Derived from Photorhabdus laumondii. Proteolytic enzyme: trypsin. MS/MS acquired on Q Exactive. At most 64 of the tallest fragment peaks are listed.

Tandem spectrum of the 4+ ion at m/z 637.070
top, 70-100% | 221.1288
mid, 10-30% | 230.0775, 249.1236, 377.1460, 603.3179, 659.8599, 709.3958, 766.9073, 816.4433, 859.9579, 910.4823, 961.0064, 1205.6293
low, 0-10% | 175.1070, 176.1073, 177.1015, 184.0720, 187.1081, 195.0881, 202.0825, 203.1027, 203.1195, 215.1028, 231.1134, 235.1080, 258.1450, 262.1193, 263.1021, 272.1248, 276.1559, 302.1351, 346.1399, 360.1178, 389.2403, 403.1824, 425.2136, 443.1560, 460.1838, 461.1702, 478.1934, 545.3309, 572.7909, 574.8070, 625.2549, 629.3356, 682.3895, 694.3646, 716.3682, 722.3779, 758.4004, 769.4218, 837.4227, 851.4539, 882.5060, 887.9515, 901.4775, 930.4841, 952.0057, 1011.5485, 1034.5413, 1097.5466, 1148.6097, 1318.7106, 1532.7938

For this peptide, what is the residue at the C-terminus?
Lysine, i.e. K.

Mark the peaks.
a2 at 221.1288; y14^2 at 766.9073; y17^2 at 910.4823; y16^2 at 859.9579; b2 at 249.1236; y18^2 at 961.0064; y11^2 at 603.3179; ND internal at 230.0775; y12^2 at 659.8599; y11 at 1205.6293; FND internal at 377.1460; y15^2 at 816.4433; y13^2 at 709.3958; DF-CO internal at 235.1080; y9 at 1011.5485; y3 at 389.2403; b4 at 478.1934; y19^2 at 1034.5413; y10^2 at 574.8070; y8 at 882.5060; ND-CO internal at 202.0825; y5 at 545.3309; y7 at 769.4218; y2 at 276.1559; y12 at 1318.7106; SV internal at 187.1081; SVD internal at 302.1351; y2-H2O at 258.1450; y6 at 682.3895; y10 at 1148.6097; VD internal at 215.1028; b4-H2O at 460.1838; DF internal at 263.1021; FN internal at 262.1193; b4-NH3 at 461.1702; GH internal at 195.0881; TSVD internal at 403.1824; TT-CO internal at 175.1070; b2-H2O at 231.1134; TT internal at 203.1027; y17-H2O^2 at 901.4775; y14-NH3^2 at 758.4004; y18-H2O^2 at 952.0057; b3-NH3 at 346.1399

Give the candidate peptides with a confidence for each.
TFNDFTTSVDVIGHELSHGVIEK
Chance of being right: 0.99

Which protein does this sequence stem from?
Neutral metalloproteinase (GPY51_03050, A0A6L9JFS7), residues 154 to 176.

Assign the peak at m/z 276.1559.
At m/z 276.1559: y2, corresponding to the last 2 residues (EK), charge 1+.

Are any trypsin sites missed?
None present.

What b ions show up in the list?
b2 and b4.